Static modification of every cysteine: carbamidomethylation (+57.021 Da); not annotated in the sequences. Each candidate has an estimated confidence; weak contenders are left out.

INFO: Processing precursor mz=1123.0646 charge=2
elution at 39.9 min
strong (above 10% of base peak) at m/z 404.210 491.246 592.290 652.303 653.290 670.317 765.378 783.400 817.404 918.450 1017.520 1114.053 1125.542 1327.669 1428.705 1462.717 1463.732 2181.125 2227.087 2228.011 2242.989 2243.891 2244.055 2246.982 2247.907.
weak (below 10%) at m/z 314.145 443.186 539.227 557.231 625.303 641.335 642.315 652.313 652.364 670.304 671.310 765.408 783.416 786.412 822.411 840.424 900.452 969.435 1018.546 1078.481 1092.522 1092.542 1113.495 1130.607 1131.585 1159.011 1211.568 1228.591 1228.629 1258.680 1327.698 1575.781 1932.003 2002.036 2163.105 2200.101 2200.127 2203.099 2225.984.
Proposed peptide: ENAQNIIGM(ox)QLVTPQTSAEGK (prob. 99%)
Modified residues: oxidation on M9
Formula: C93H157N27O35S
Explained intensity: 50%
Bond coverage: 14 of 20
Protein match: Succinate--CoA ligase [ADP-forming] subunit beta (sucC, A0A3M7L5H1)
Species: Chryseobacterium nematophagum
Neutral mass: 2244.115 Da
Order not fixed by the main ion series: E1-N2, A3-Q4, P14-Q15, A18-K21
Fragment matches: 314.145 = internal NAQ, 404.210 = y4, 443.186 = b4, 491.246 = y5, 539.227 = b5-H2O, 557.231 = b5, 592.290 = y6, 652.303 = b6-H2O, 653.290 = b6-NH3, 670.317 = b6, 765.378 = b7-H2O, 783.400 = b7, 817.404 = y8, 822.411 = b8-H2O, 840.424 = b8, 900.452 = y9-H2O, 918.450 = y9, 969.435 = b9-H2O, 1017.520 = y10, 1114.053 = p-H2O++, 1130.607 = y11, 1211.568 = b11-NH3, 1228.591 = b11, 1258.680 = y12, 1327.669 = b12, 1428.705 = b13, 1462.717 = y14, 1463.732 = y14 M+1, 1575.781 = y15, 2002.036 = y19

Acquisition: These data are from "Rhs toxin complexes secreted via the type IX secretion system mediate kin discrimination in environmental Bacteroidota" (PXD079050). Sample from Chryseobacterium nematophagum. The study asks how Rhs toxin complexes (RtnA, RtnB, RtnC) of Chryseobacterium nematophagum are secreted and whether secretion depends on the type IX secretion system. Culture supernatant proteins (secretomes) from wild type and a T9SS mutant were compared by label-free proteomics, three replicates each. Experimental condition: material: culture supernatant (secreted proteins); time: overnight culture; extract: TCA precipitation. The peptides come from proteins digested with trypsin. Spectra were acquired on timsTOF HT.